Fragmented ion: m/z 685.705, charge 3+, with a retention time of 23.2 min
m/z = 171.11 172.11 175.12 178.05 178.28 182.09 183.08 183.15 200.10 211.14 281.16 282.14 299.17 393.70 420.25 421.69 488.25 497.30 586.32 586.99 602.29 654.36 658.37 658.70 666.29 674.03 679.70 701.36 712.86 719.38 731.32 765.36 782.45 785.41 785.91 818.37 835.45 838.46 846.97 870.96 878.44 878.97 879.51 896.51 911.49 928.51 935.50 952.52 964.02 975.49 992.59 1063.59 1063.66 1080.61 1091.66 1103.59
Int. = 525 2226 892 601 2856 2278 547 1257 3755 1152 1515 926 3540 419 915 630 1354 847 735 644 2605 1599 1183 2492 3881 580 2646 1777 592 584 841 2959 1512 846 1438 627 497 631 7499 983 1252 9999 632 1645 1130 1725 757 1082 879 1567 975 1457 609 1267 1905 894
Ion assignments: y1 175.12, y6 666.29, y7 765.36, y8 878.44, y9 975.49, y9^2+ 488.25, y10 1103.59, y16^2+ 878.97, y16^3+ 586.32, y17^2+ 928.51, y18^2+ 964.02, b2 200.10, b3 299.17, b9 952.52, b10 1080.61, y6-CH4SO 602.29, y7-CH4SO 701.36, y9-CH4SO 911.49, y16-CH4SO^2+ 846.97, y17-CH4SO^2+ 896.51, b2-H2O 182.09, b2-NH3 183.08, b3-H2O 281.16, b3-NH3 282.14, b9-NH3 935.50, b10-NH3 1063.59, a2 172.11, precursor-H2O^3+ 679.70, internal AV 171.11, internal PL-CO 183.15, internal PL 211.14, internal PTLRAD 654.36
Likeliest peptide: QAVPTLRADKPLVGTGM(+15.99)ER - 0.99
Modified residues: oxidation on M17 | Molecular formula: C87H151N27O28S | Theoretical neutral mass: 2054.0943 Da | Cleavages seen: 9 of 18 | Protein match: DNA-directed RNA polymerase subunit beta (rpoB, P0A8V4) | Protein positions: 688-706 | Neutral mass: 2054.093 Da

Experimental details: The sample originates from Escherichia coli. Experimental condition: run type: fraction series; strain: K12; material: affinity pull-down eluate from cell lysate; genotype: SPA-tagged nusG; treatment: anti-FLAG pull-down, bait NusG; extract: sulfo-SDA crosslinked tryptic peptides, peptide size exclusion fraction; fraction: SEC fraction 08. The digest was prepared with trypsin. Acquired on Orbitrap Fusion Lumos.